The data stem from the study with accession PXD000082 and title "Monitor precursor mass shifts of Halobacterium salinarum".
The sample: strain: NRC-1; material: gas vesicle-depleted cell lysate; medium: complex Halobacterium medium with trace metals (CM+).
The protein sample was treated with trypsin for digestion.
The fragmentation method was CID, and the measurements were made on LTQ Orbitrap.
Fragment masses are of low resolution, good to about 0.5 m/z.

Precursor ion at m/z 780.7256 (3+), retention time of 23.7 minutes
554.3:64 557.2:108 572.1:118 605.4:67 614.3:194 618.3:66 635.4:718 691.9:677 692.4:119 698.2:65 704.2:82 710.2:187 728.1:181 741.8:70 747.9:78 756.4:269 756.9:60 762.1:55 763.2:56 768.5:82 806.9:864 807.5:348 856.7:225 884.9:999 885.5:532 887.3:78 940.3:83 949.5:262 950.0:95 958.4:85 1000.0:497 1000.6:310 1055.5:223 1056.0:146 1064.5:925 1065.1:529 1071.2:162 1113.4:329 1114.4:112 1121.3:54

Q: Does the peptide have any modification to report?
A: None.

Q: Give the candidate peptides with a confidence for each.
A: VLETEGVTEIRPEPGDSVDAAR - 99%

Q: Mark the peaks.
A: 618.3 is y6, 887.3 is y9, 1113.4 is y11, 557.2 is y11²⁺, 635.4 is y12²⁺, 691.9 is y13²⁺, 756.4 is y14²⁺, 806.9 is y15²⁺, 856.7 is y16²⁺, 884.9 is y17²⁺, 949.5 is y18²⁺, 1000.0 is y19²⁺, 1064.5 is y20²⁺, 1121.3 is y21²⁺, 572.1 is b5, 728.1 is b7, 958.4 is b9, 1071.2 is b10, 614.3 is b11²⁺, 1055.5 is y20-H2O²⁺, 554.3 is b5-H2O, 710.2 is b7-H2O or y20³⁺, 940.3 is b9-H2O or y18-H2O²⁺, 1114.4 is y11 M+1

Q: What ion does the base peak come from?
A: The ion observed at m/z 884.9 is y17²⁺. It represents the last 17 residues (GVTEIRPEPGDSVDAAR), charge 2+.